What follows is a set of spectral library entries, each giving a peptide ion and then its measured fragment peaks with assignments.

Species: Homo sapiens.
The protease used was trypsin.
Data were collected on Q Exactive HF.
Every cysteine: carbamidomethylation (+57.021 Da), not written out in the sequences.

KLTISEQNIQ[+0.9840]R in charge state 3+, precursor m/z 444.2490
101.072;240 "imm Q"
102.055;279 "imm E"
120.081;38
129.066;79
129.102;253
130.050;75
136.076;723
149.045;67
156.081;61
158.092;34 "y1-NH3"
167.055;115
173.129;144
175.119;510 "y1"
182.045;37
183.113;31
187.144;64
193.097;39
197.165;33
199.071;149
217.082;347
221.092;307
240.098;65
242.187;72 "b2"
245.077;158
286.150;66 "y2-H2O"
288.203;209
292.128;83
294.144;35
304.161;433 "y2"
341.017;129
343.233;93 "b3"
355.069;97
359.028;999
373.134;65
412.254;30
417.245;499 "y3"
423.235;35
428.321;81 "a4"
429.087;93
456.318;207 "b4"
514.259;126 "y4-NH3"
516.314;314
524.282;184
525.274;33
525.349;54
531.291;510 "y4"
543.345;73 "b5"
595.319;185
625.292;63
627.348;87
642.320;178 "y5-NH3"
644.373;381
659.346;221 "y5"
666.361;202
672.391;96 "b6"
689.416;107
714.346;35
723.379;431
753.346;93
771.355;56 "y6-NH3"
773.418;32
785.486;77
800.452;33 "b7"
914.494;33 "b8"
Assignment confidence: 99%